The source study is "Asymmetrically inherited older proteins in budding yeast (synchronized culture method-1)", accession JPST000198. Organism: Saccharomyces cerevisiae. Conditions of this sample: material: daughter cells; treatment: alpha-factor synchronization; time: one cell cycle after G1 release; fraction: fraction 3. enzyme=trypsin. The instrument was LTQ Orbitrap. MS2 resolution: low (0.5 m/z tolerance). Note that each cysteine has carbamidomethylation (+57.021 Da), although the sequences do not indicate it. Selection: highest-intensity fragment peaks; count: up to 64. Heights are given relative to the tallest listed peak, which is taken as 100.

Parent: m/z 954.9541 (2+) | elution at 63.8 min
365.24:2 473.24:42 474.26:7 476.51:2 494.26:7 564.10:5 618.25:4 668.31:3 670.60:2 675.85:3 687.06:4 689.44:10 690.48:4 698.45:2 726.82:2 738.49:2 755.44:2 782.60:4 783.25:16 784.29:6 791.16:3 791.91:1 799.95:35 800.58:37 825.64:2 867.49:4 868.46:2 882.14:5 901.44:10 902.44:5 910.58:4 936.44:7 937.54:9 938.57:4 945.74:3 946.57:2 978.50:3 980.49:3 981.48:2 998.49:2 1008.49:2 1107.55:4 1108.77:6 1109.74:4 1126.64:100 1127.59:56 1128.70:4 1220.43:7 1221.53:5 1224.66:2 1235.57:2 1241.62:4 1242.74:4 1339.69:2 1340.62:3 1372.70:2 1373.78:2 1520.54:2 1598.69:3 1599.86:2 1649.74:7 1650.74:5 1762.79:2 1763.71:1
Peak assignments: {"y6": 689.44, "y8 +PD": 901.44, "y10 +PK": 1126.64, "y11 +D": 1241.62, "y12 +M": 1372.70, "y12^2": 687.06, "y14 +PE": 1598.69, "y14^2": 799.95, "b5": 668.31, "b6 +D": 783.25, "b8 +PK": 1008.49, "b10 +PD": 1220.43, "b14": 1649.74, "b15 +I": 1762.79, "y11-17": 1224.66, "a8": 980.49, "y6 isotope": 690.48, "b6 isotope": 784.29, "y8 isotope": 902.44, "y10 isotope": 1127.59, "b10 isotope": 1221.53, "y11 isotope": 1242.74, "y12 isotope": 1373.78, "y14 isotope": 1599.86, "b14 isotope": 1650.74, "b15 isotope": 1763.71}
Interpretation: FYPEMDPKPDSNVEIK
Match confidence: 0.99
Mods: none; Formula: C86H129N19O28S; Calculated mass: 1907.8975 Da; Bond coverage: 8 of 15; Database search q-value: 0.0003; From protein: Homocitrate dehydratase, mitochondrial (ACO2, P39533); Protein positions: 546-561; Taxon: Saccharomyces cerevisiae; Observed mass: 1907.894 Da